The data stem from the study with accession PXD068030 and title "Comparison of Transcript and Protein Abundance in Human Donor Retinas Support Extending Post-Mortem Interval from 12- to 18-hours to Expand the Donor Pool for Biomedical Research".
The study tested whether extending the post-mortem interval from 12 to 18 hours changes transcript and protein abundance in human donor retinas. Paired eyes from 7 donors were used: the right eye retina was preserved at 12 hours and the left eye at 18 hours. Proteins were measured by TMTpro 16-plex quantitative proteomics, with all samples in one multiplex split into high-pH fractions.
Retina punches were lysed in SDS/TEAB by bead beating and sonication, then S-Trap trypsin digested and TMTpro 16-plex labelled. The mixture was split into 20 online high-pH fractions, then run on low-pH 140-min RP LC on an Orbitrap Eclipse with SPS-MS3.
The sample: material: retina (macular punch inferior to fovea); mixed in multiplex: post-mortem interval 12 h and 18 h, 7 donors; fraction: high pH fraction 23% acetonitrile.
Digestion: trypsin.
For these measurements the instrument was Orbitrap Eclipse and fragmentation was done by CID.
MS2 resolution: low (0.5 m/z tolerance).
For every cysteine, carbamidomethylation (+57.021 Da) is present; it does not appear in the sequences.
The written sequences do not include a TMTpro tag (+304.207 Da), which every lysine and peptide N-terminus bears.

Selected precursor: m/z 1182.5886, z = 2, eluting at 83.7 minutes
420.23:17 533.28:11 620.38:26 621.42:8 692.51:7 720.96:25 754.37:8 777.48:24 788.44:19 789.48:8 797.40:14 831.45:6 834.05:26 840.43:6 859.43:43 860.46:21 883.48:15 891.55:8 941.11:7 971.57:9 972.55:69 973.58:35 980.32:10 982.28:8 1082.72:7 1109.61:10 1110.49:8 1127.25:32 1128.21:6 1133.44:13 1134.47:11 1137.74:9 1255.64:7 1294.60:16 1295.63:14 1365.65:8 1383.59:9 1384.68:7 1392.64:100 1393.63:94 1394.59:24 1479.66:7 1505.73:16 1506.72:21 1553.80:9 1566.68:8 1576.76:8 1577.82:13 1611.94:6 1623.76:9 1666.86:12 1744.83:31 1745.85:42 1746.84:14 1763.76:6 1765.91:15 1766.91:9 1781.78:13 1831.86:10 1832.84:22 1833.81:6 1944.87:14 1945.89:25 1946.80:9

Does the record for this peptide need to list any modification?
None.

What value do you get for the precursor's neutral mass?
Evaluating 2 × (m/z − 1.00728) gives 2363.163 Da.

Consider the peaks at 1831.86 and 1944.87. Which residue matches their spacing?
The gap amounts to 113.01; the matching residue is leucine or isoleucine (L/I) at residue mass 113.08.

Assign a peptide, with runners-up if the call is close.
DISPAALPGEELLCCVCR
Estimated confidence: 99%

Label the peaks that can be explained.
754.37 is y5 | 980.32 is y7 | 1109.61 is y8 | 1392.64 is y11 | 1505.73 is y12 | 1576.76 is y13 | 1744.83 is y15 | 1831.86 is y16 | 1944.87 is y17 | 420.23 is b1 | 533.28 is b2 | 620.38 is b3 | 788.44 is b5 | 859.43 is b6 | 972.55 is b7 | 1255.64 is b10 | 831.45 is a6 | 621.42 is b3 M+1 | 789.48 is b5 M+1 | 860.46 is b6 M+1 | 973.58 is b7 M+1 | 1110.49 is y8 M+1 | 1393.63 is y11 M+1 | 1745.85 is y15 M+1

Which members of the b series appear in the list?
b1, b2, b3, b5, b6, b7 and b10.